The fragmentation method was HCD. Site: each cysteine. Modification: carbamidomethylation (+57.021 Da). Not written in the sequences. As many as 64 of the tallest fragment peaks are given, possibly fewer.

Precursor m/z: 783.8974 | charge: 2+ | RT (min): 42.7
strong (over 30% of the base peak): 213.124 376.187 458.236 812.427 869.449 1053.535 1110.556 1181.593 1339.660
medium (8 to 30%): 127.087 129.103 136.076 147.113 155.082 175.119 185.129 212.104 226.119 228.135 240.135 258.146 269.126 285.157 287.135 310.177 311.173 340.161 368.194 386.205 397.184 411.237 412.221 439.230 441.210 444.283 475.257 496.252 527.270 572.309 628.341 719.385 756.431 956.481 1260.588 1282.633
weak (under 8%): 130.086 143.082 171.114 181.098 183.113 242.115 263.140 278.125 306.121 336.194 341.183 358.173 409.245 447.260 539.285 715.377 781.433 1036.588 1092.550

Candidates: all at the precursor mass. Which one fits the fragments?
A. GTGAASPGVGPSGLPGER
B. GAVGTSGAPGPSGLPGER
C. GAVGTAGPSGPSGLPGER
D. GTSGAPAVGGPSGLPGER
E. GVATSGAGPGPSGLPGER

Answer: C
The number of matched b and y ions is 8 for A, 12 for B, 16 for C, 6 for D and 8 for E.

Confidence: 99%
Labelled peaks: 175.119 -> y1 +R | 458.236 -> y4 +PGE | 628.341 -> y6 +GL | 715.377 -> y7 +S | 812.427 -> y8 +P | 869.449 -> y9 +G | 956.481 -> y10 +S | 1053.535 -> y11 +P | 527.270 -> y11++ | 1110.556 -> y12 +G | 1181.593 -> y13 +A | 1282.633 -> y14 +T | 1339.660 -> y15 +G | 228.135 -> b3 +GAV | 285.157 -> b4 +G | 386.205 -> b5 +T | 287.135 -> y2-NH3 | 441.210 -> y4-NH3 | 1092.550 -> y12-H2O | 368.194 -> b5-H2O | 439.230 -> b6-H2O | 496.252 -> b7-H2O | 127.087 -> int(GP-CO) | 155.082 -> int(GP) | 171.114 -> int(AV) | 226.119 -> int(AGP) | 240.135 -> int(VGT-H2O) | 242.115 -> int(GPS) | 258.146 -> int(VGT)